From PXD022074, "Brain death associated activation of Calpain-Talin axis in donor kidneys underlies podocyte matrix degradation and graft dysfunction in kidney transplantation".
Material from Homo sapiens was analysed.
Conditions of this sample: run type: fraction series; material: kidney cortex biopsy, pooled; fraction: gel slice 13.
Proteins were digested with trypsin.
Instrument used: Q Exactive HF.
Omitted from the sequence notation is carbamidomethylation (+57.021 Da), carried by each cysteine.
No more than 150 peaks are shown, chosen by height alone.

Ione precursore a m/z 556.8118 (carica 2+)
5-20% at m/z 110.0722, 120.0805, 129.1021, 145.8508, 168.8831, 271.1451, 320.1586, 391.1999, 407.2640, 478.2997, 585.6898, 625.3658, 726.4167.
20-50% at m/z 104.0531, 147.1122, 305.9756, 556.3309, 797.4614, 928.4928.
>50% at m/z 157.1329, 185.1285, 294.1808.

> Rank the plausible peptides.
LAMATFALFK
Probability correct: 0.99

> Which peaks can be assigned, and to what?
147.1122 = y1 +K; 294.1808 = y2 +F; 407.2640 = y3 +L; 478.2997 = y4 +A; 625.3658 = y5 +F; 726.4167 = y6 +T; 797.4614 = y7 +A; 928.4928 = y8 +M; 185.1285 = b2 +LA; 129.1021 = y1-18; 157.1329 = a2; 320.1586 = internal ATF; 104.0531 = imm(M); 120.0805 = imm(F)

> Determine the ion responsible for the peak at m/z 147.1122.
m/z 147.1122: y1, the last residue (K), charge 1+.